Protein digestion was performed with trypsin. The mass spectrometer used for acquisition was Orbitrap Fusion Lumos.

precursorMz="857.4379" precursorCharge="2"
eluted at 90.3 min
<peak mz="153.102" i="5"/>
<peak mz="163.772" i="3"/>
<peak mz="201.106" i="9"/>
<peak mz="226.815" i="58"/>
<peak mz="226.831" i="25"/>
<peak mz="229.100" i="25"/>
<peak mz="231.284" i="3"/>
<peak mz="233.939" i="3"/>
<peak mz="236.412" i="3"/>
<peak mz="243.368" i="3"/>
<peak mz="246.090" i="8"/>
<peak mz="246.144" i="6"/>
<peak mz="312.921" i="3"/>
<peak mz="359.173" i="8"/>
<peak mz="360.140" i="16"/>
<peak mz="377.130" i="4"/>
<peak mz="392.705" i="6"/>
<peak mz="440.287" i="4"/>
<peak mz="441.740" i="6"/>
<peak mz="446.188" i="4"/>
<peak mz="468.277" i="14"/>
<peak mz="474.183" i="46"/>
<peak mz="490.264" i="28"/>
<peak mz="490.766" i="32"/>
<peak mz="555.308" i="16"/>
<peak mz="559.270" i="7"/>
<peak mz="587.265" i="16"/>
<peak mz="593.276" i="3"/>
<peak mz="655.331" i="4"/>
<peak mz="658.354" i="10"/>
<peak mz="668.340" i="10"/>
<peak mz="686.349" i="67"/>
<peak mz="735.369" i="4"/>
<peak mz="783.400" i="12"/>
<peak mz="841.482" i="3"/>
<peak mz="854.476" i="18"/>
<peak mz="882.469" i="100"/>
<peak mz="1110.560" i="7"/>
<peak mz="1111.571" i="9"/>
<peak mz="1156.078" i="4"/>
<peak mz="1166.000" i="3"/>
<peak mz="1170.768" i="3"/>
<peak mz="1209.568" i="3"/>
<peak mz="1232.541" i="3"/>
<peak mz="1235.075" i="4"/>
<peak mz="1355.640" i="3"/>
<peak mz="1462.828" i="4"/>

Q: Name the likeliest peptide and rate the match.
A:
* (tmtpro)-YSMPVPMMNIIN (99%)

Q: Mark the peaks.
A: 882.469 b5 | 686.349 b3 | 474.183 int PMMN | 854.476 a5 | 555.308 b2 | 587.265 int PMMNI | 360.140 int PMM | 468.277 b1 | 783.400 b4 | 658.354 a3 | 668.340 b3-H2O | 1111.571 b7 isotope | 359.173 int MNI | 1110.560 b7 | 246.144 y2 | 377.130 int MMN | 1355.640 b9